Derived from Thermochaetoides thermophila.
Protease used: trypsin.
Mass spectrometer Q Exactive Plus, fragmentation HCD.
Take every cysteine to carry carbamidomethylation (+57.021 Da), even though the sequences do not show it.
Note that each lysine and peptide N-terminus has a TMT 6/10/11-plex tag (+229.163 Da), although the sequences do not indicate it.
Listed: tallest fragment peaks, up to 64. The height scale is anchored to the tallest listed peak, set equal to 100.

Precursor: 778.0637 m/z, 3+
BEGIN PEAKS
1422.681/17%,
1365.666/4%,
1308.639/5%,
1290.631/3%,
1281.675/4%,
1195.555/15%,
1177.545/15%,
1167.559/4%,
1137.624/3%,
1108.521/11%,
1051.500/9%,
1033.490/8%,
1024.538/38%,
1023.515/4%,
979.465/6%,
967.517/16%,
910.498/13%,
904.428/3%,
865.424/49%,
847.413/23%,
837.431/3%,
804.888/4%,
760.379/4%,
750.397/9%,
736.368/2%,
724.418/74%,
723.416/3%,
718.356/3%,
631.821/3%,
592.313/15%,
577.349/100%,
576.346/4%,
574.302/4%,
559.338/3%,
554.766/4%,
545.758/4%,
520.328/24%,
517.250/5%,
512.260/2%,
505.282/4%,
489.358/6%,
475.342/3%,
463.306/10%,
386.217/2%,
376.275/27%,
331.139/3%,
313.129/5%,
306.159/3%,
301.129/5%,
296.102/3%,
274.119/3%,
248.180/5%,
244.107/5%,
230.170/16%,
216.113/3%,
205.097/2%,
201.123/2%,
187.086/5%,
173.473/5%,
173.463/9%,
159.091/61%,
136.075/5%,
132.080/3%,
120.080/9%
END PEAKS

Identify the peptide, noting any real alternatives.
STSSWSWGSLGGWFGGSK
Estimated probability: 0.99

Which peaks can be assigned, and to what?
y1 = 376.275; y2 = 463.306; y3 = 520.328; y4 = 577.349; y5 = 724.418; y6 = 910.498; y7 = 967.517; y8 = 1024.538; y9 = 1137.624; y11 = 1281.675; b3 = 505.282; b4 = 592.313; b6 = 865.424; b7 = 1051.500; b8 = 1108.521; b9 = 1195.555; b10 = 1308.639; b11 = 1365.666; b12 = 1422.681; y4-H2O = 559.338; b4-H2O = 574.302; b5-H2O = 760.379; b6-H2O = 847.413; b7-H2O = 1033.490; b9-H2O = 1177.545; b10-H2O = 1290.631; a6 = 837.431; a9 = 1167.559; internal SL = 201.123; internal FG = 205.097; internal WG-CO = 216.113; internal WG = 244.107; internal SW = 274.119; internal GGW = 301.129; internal SWG-H2O = 313.129; internal SWG = 331.139; immonium F = 120.080; immonium W = 159.091; intact tag = 230.170

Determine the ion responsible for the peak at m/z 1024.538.
The ion observed at m/z 1024.538 is y8. It represents the last 8 residues (GGWFGGSK), charge 1+.

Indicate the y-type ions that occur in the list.
y1, y2, y3, y4, y5, y6, y7, y8, y9 and y11.

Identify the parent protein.
HIG1 domain-containing protein (CTHT_0048130, G0SAX4, Chaetomium thermophilum), residues 194 to 211.